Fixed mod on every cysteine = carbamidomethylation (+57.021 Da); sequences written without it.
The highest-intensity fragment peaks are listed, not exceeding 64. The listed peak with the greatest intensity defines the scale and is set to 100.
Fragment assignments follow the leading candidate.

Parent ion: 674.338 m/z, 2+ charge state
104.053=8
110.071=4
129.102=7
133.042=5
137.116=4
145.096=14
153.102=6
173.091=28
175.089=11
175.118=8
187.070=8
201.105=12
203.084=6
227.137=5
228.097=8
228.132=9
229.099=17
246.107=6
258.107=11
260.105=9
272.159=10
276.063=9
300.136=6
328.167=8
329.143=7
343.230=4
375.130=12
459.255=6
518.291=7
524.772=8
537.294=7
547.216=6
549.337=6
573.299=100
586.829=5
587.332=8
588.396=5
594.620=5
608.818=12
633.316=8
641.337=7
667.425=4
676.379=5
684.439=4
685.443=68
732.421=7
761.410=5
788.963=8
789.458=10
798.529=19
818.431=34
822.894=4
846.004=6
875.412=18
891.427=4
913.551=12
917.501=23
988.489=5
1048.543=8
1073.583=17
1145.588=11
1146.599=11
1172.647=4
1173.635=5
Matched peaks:
  175.118 y1+
  518.291 y4+
  633.316 y5+
  761.410 y6+
  818.431 y7+
  917.501 y8+
  459.255 y8++
  1048.543 y9+
  524.772 y9++
  1145.588 y10+
  573.299 y10++
  608.818 y11++
  203.084 b2+
  300.136 b3+
  175.089 a2+
  328.167 internal PMV
  104.053 Imm-M
  1146.599 y10+ isotope
Peptide call: MAPMVGKDITER (near certain)
Modified residues: none | Theoretical neutral mass: 1346.6686 Da | Bond coverage: 9 of 11 | From protein: Serine/threonine-protein phosphatase 4 regulatory subunit 1 (PPP4R1, Q8TF05) | Species: Homo sapiens | Order not shown by the fragments: I9-E11

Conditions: The sample was obtained from Homo sapiens. Sample conditions: extract: whole proteome; method: triplex SILAC (light/medium/heavy), basic reversed-phase fractionation, Q Exactive; silac mix: light lenalidomide 1 uM, medium lenalidomide 10 uM, heavy DMSO; fraction: 23. The proteins had been digested by trypsin. The fragments were produced by HCD.